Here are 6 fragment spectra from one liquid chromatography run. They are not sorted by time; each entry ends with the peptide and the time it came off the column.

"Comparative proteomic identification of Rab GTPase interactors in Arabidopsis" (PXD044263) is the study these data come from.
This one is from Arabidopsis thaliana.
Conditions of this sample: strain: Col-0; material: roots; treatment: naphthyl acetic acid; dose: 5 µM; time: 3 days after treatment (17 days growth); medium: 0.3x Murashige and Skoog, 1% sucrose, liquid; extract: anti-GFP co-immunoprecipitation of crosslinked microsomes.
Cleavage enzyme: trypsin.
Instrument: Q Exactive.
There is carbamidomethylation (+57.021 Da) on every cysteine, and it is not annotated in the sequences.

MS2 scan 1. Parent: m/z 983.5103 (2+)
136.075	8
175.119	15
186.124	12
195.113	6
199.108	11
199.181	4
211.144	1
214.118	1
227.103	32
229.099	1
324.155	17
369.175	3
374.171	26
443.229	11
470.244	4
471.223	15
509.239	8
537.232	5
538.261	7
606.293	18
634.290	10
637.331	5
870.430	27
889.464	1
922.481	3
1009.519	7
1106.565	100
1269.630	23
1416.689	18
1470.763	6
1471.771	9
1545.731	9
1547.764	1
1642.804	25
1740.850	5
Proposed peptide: LLPPEFYPSWVVFSER [99%]
Labelled peaks:
136.075	8	immonium Y
175.119	15	y1
186.124	12	none
195.113	6	int(PP)
199.108	11	int(PE-CO)
199.181	4	a2
211.144	1	int(LP)
214.118	1	none
227.103	32	int(PE)
229.099	1	none
324.155	17	int(PPE)
369.175	3	none
374.171	26	y3-NH3
443.229	11	none
470.244	4	int(PSWV)
471.223	15	int(PPEF)
509.239	8	none
537.232	5	int(PEFY)
538.261	7	y4
606.293	18	none
634.290	10	int(PPEFY)
637.331	5	y5
870.430	27	y14^2+
889.464	1	none
922.481	3	y7
1009.519	7	y8
1106.565	100	y9
1269.630	23	y10
1416.689	18	y11
1470.763	6	none
1471.771	9	none
1545.731	9	y12
1547.764	1	none
1642.804	25	y13
1740.850	5	none
Recorded at 93.2 min

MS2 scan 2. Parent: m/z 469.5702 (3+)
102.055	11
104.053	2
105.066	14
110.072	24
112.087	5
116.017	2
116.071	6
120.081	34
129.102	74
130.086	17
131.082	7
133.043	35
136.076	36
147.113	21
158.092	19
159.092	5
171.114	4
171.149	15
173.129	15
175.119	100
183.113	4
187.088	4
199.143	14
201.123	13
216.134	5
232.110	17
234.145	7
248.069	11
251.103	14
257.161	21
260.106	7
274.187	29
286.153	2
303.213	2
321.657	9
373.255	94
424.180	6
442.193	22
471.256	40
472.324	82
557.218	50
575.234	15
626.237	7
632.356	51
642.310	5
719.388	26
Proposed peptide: ESKDDISCVVVR [99%]
Labelled peaks:
102.055	11	a1
104.053	2	none
105.066	14	none
110.072	24	none
112.087	5	immonium R-NH3
116.017	2	none
116.071	6	none
120.081	34	none
129.102	74	none
130.086	17	none
131.082	7	none
133.043	35	immonium C(cam)
136.076	36	none
147.113	21	none
158.092	19	y1-NH3
159.092	5	none
171.114	4	none
171.149	15	int(VV-CO)
173.129	15	int(IS-CO)
175.119	100	y1
183.113	4	int(IS-H2O)
187.088	4	none
199.143	14	int(VV)
201.123	13	int(IS)
216.134	5	int(SK)
232.110	17	int(CV-CO)
234.145	7	none
248.069	11	int(SC)
251.103	14	none
257.161	21	y2-NH3
260.106	7	int(CV)
274.187	29	y2
286.153	2	none
303.213	2	none
321.657	9	none
373.255	94	y3
424.180	6	none
442.193	22	b4-H2O
471.256	40	none
472.324	82	y4
557.218	50	b5-H2O
575.234	15	b5
626.237	7	none
632.356	51	y5
642.310	5	none
719.388	26	y6
Recorded at 39.0 min

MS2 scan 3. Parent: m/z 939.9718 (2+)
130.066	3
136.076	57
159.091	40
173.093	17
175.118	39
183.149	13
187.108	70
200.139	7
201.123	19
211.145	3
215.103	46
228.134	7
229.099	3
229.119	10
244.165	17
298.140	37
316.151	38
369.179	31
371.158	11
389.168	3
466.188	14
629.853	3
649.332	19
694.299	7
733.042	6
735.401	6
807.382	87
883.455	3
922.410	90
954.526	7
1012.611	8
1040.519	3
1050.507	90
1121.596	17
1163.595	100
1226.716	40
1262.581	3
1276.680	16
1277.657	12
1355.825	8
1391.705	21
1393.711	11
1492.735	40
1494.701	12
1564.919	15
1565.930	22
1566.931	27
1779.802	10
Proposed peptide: DVTATDILKDLVEMCR [99%]
Labelled peaks:
130.066	3	none
136.076	57	none
159.091	40	none
173.093	17	int(TA)
175.118	39	y1
183.149	13	none
187.108	70	a2
200.139	7	none
201.123	19	int(VT)
211.145	3	none
215.103	46	b2
228.134	7	none
229.099	3	none
229.119	10	int(DI)
244.165	17	none
298.140	37	b3-H2O
316.151	38	b3
369.179	31	b4-H2O
371.158	11	none
389.168	3	int(TATD)
466.188	14	y3
629.853	3	none
649.332	19	none
694.299	7	y5
733.042	6	none
735.401	6	none
807.382	87	y6
883.455	3	none
922.410	90	y7
954.526	7	none
1012.611	8	none
1040.519	3	none
1050.507	90	y8
1121.596	17	none
1163.595	100	y9
1226.716	40	none
1262.581	3	none
1276.680	16	y10
1277.657	12	none
1355.825	8	none
1391.705	21	y11
1393.711	11	none
1492.735	40	y12
1494.701	12	none
1564.919	15	none
1565.930	22	none
1566.931	27	none
1779.802	10	none
Recorded at 94.6 min

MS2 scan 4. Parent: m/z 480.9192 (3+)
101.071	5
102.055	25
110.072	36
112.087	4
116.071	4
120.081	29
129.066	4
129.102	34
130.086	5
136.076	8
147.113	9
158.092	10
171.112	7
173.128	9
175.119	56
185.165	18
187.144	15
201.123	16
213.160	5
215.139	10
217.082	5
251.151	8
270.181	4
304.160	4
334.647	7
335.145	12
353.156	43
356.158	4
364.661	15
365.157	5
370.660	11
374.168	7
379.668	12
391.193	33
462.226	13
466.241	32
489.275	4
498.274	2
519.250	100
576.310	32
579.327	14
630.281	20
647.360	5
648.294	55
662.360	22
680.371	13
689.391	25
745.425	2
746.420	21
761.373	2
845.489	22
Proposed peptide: TNHLLTLEGASER [99%]
Labelled peaks:
101.071	5	int(GA-CO)
102.055	25	immonium E
110.072	36	immonium H
112.087	4	immonium R-NH3
116.071	4	none
120.081	29	none
129.066	4	int(GA)
129.102	34	none
130.086	5	none
136.076	8	none
147.113	9	none
158.092	10	y1-NH3
171.112	7	none
173.128	9	none
175.119	56	y1
185.165	18	none
187.144	15	int(LT-CO)
201.123	16	none
213.160	5	none
215.139	10	int(LT)
217.082	5	int(SE)
251.151	8	int(HL)
270.181	4	none
304.160	4	y2
334.647	7	none
335.145	12	b3-H2O
353.156	43	b3
356.158	4	none
364.661	15	none
365.157	5	none
370.660	11	none
374.168	7	y3-NH3
379.668	12	none
391.193	33	y3
462.226	13	y4
466.241	32	b4
489.275	4	none
498.274	2	none
519.250	100	y5
576.310	32	none
579.327	14	b5
630.281	20	y6-H2O
647.360	5	none
648.294	55	y6
662.360	22	b6-H2O
680.371	13	b6
689.391	25	none
745.425	2	none
746.420	21	none
761.373	2	y7
845.489	22	none
Recorded at 42.7 min

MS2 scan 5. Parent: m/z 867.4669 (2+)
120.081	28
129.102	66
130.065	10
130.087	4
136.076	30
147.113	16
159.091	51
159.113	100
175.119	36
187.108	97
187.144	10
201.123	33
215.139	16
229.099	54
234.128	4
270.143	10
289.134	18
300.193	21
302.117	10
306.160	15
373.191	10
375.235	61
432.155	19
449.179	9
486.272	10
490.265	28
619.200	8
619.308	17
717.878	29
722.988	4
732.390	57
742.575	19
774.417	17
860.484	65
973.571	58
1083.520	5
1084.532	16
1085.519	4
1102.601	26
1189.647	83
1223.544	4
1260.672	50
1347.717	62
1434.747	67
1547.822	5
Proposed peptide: SVLSSASELKLEDISR [99%]
Labelled peaks:
120.081	28	none
129.102	66	none
130.065	10	none
130.087	4	none
136.076	30	none
147.113	16	none
159.091	51	none
159.113	100	a2
175.119	36	y1
187.108	97	b2
187.144	10	none
201.123	33	int(LS)
215.139	16	none
229.099	54	none
234.128	4	none
270.143	10	none
289.134	18	none
300.193	21	b3
302.117	10	none
306.160	15	none
373.191	10	none
375.235	61	y3
432.155	19	none
449.179	9	none
486.272	10	none
490.265	28	y4
619.200	8	none
619.308	17	y5
717.878	29	y13^2+
722.988	4	none
732.390	57	y6
742.575	19	none
774.417	17	y14^2+
860.484	65	y7
973.571	58	y8
1083.520	5	none
1084.532	16	none
1085.519	4	none
1102.601	26	y9
1189.647	83	y10
1223.544	4	none
1260.672	50	y11
1347.717	62	y12
1434.747	67	y13
1547.822	5	y14
Recorded at 60.7 min

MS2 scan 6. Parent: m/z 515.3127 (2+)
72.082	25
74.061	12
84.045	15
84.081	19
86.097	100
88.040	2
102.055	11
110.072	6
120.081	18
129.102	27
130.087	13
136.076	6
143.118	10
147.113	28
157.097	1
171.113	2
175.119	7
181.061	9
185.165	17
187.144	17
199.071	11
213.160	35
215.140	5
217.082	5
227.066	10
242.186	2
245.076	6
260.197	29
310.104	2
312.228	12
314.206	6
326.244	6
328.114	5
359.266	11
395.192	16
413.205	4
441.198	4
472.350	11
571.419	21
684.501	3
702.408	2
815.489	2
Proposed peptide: EDTIVLVLK [99%]
Labelled peaks:
72.082	25	immonium V
74.061	12	immonium T
84.045	15	immonium E-H2O
84.081	19	immonium K-NH3
86.097	100	immonium L/I
88.040	2	immonium D
102.055	11	a1
110.072	6	none
120.081	18	none
129.102	27	y1-H2O
130.087	13	y1-NH3
136.076	6	none
143.118	10	none
147.113	28	y1
157.097	1	none
171.113	2	none
175.119	7	none
181.061	9	none
185.165	17	int(IV-CO)
187.144	17	int(TI-CO)
199.071	11	none
213.160	35	int(IV)
215.140	5	int(TI)
217.082	5	a2
227.066	10	b2-H2O
242.186	2	y2-H2O
245.076	6	b2
260.197	29	y2
310.104	2	none
312.228	12	int(VLV)
314.206	6	int(TIV)
326.244	6	int(IVL)
328.114	5	b3-H2O
359.266	11	y3
395.192	16	none
413.205	4	none
441.198	4	b4-H2O
472.350	11	y4
571.419	21	y5
684.501	3	y6
702.408	2	none
815.489	2	none
Recorded at 62.8 min